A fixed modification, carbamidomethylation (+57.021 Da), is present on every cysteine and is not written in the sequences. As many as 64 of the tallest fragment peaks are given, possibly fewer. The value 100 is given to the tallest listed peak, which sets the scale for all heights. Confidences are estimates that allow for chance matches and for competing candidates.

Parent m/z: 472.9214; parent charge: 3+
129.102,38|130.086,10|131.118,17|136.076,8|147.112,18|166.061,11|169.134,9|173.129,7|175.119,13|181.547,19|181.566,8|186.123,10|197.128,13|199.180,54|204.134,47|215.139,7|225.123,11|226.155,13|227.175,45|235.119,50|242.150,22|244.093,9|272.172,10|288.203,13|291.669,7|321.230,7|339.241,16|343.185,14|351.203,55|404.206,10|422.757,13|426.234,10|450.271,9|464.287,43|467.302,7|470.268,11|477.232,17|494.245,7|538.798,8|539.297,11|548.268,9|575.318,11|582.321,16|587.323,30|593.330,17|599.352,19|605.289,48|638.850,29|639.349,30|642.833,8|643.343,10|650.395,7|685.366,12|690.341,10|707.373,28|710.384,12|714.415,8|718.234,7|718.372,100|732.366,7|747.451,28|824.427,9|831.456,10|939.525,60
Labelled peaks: y1 (147.11); y2 (204.13); y3 (351.20); y4 (464.29); y5 (593.33); y6 (707.37); b2 (226.16); b3 (339.24); b4 (467.30); b5 (582.32); b5(2+) (291.67); b6 (710.38); b7 (824.43); b8(2+) (477.23); y1-H2O (129.10); y1-NH3 (130.09); y2-H2O (186.12); y5-H2O (575.32); y6-NH3 (690.34); b3-H2O (321.23); b4-NH3 (450.27); b7-NH3(2+) (404.21)
Suggested sequence: KPLQDQNELFGK (0.99)
Modified residues: none | Molecular formula: C63H101N17O20 | Calculated mass: 1415.7409 Da | Explained intensity: 33% | Bond coverage: 10 of 11 | From protein: Splicing factor 3A subunit 3 (Sf3a3, Q9D554) | Position in protein: 201-212 | Organism: Mus musculus | Specificity: one end was not made by the enzyme

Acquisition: Material from Mus musculus was analysed. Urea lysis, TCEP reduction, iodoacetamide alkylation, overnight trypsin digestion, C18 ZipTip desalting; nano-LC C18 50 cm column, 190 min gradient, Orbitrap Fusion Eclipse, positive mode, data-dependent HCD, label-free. Conditions of this sample: strain: immortalized bone-marrow-derived macrophages (iBMDM); material: cells; genotype: wild type; treatment: Pam3CSK4 priming then transfected Kdo2-lipid A (double stimulation); time: 6 h priming then 24 h transfection. The enzyme used for digestion was trypsin. Precursors were fragmented using HCD.